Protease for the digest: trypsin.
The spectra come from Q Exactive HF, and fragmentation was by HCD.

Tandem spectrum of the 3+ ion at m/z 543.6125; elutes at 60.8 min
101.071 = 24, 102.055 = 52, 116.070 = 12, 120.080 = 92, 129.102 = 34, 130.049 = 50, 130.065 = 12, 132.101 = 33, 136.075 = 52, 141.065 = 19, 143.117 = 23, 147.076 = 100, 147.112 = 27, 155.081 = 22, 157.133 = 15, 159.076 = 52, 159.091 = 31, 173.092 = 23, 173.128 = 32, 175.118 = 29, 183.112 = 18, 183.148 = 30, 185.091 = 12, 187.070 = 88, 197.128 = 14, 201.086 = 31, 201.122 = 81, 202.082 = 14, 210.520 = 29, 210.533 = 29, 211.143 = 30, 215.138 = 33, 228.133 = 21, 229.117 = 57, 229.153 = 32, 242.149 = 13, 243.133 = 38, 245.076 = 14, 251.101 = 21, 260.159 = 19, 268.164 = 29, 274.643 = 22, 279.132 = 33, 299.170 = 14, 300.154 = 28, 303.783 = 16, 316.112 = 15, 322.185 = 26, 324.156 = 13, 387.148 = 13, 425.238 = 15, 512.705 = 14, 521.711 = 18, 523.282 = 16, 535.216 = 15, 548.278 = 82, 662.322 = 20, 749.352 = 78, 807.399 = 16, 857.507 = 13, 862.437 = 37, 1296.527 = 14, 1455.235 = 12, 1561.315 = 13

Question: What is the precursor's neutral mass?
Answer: 1627.816 Da. Working: subtract the proton mass 1.00728 from the m/z, then multiply by 3.

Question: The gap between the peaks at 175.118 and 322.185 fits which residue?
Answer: The spacing comes out at 147.067. That corresponds to phenylalanine (F), residue mass 147.068.

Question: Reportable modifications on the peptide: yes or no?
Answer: The answer is no.

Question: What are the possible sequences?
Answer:
1. GEEALGPLLSNPEFR (99%)

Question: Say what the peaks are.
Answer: Imm-E (102.055); Imm-F (120.080); a2 (159.076); y1 (175.118); b2 (187.070); int(ALG) (242.149); int(LGP) (268.164); y4^2 (274.643); b3 (316.112); y2 (322.185); b4 (387.148); y4 (548.278); y5 (662.322); y6 (749.352); y7 (862.437)

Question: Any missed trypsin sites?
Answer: The peptide contains none.

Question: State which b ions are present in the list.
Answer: b2, b3 and b4.